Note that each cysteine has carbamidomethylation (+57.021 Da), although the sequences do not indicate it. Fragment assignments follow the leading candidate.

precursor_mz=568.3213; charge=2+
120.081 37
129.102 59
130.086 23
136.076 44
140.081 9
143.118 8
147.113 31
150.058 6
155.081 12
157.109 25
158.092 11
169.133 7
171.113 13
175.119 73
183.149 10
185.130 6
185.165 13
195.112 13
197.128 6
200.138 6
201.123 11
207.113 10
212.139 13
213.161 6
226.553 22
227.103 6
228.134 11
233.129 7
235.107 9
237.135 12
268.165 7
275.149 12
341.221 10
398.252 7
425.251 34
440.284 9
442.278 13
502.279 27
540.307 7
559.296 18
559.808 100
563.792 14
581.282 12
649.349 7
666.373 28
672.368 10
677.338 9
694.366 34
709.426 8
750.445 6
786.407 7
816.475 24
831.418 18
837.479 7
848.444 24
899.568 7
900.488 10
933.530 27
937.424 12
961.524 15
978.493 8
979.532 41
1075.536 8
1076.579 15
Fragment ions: y1 (175.119) | y4 (442.278) | y8 (816.475) | y9 (979.532) | b5 (581.282) | b6 (694.366) | b8 (848.444) | b9 (961.524) | y1-H2O (157.109) | y1-NH3 (158.092) | y4-NH3 (425.251) | b6-NH3 (677.338) | b8-NH3 (831.418) | a6 (666.373) | a9 (933.530) | precursor-NH3++ (559.808) | internal GI-CO (143.118) | internal PG (155.081) | internal GI (171.113) | internal IPG (268.165) | imm F (120.081) | imm Y (136.076)
Assignment: RYGGFIPGIR 0.99
Modifications: none; Theoretical neutral mass: 1134.6298 Da; Explained intensity: 54%; Bonds covered: 6 of 9; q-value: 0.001; Protein: Protein translocase subunit SecY (secY, H9UD77); Protein positions: 334-343; Organism: Fervidobacterium pennivorans; Residues the ladder does not order: G3-F5, P7-G8

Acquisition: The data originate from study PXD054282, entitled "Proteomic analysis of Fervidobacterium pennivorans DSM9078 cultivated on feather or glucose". The origin of the sample is Fervidobacterium pennivorans DSM 9078. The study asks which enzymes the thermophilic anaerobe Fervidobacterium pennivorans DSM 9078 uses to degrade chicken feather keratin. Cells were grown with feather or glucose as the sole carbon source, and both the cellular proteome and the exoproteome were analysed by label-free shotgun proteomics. Recorded for this sample: strain: DSM 9078; genome: CP003260. The digestion used trypsin. Tandem mass spectra were obtained on Orbitrap Exploris 480.